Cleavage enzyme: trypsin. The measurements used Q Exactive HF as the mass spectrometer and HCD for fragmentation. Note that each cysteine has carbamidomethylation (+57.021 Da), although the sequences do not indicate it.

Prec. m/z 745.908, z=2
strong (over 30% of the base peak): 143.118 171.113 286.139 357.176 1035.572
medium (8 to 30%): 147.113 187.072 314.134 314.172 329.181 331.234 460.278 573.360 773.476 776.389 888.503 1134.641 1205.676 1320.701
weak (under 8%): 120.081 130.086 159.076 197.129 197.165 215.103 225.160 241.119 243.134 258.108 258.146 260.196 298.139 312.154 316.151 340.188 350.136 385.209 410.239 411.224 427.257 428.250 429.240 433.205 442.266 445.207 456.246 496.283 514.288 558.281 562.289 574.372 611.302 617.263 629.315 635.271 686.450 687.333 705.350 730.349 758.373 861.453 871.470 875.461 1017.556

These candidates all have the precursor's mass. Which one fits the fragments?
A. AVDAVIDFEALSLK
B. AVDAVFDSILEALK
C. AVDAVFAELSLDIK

Choose B, AVDAVFDSILEALK.

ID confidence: confident
Assignments:
120.081	imm. F
130.086	y(1)-NH3
143.118	a(2)
147.113	y(1)
159.076	DA-CO internal
171.113	b(2)
187.072	DA internal
215.103	VD internal
243.134	LE internal
258.146	a(3)
260.196	y(2)
286.139	b(3)
298.139	DSI-H2O internal
314.172	LEA internal
316.151	DSI internal
329.181	a(4)
331.234	y(3)
350.136	FDS internal
357.176	b(4)
385.209	VDAV internal
427.257	ILEA internal
428.250	a(5)
433.205	DAVF internal
442.266	y(4)-H2O
456.246	b(5)
460.278	y(4)
573.360	y(5)
686.450	y(6)
773.476	y(7)
871.470	y(8)-NH3
888.503	y(8)
1017.556	y(9)-H2O
1035.572	y(9)
1134.641	y(10)
1205.676	y(11)
1320.701	y(12)